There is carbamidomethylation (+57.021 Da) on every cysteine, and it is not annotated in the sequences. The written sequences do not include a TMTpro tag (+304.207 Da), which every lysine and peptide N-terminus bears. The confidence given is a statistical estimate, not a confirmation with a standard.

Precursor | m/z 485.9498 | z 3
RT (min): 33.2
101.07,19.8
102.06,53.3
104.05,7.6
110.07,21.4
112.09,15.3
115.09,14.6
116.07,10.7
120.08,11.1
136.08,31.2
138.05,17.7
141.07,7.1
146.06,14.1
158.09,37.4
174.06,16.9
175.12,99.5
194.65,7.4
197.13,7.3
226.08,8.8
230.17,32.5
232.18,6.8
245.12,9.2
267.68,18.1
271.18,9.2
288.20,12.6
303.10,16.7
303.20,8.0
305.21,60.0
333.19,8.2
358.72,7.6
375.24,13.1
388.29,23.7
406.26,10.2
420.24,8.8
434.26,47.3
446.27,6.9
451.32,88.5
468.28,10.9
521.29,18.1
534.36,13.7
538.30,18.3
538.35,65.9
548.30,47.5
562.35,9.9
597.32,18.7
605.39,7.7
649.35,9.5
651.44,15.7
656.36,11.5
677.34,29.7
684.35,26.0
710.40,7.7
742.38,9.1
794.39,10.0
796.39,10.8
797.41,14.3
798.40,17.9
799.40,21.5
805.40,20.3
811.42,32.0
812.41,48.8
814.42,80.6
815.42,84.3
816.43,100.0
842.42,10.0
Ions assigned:
451.32,y1
538.35,y2
305.21,intact tag
102.06,Imm-E
548.30,b2
434.26,b1
677.34,b3
805.40,b4
101.07,Imm-Q
651.44,y3
406.26,a1
649.35,a3
Best candidate: ENEQLSK
Certainty: 0.99
PTMs: only the fixed ones
Chemical formula: C50[13C]14H108N12[15N]4O21
Theoretical neutral mass: 1454.8226 Da
Precursor error: +3.4 ppm
Share of listed intensity explained: 30%
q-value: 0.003
Neutral mass: 1454.828 Da
Residues the ladder does not order: none

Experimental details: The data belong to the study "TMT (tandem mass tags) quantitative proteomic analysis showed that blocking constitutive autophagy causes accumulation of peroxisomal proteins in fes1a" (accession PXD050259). The sample was taken from Arabidopsis thaliana. Experimental condition: material: seedlings; medium: MS solid medium. The protease here was trypsin. Instrument used: Q Exactive HF. Fragmentation used: HCD.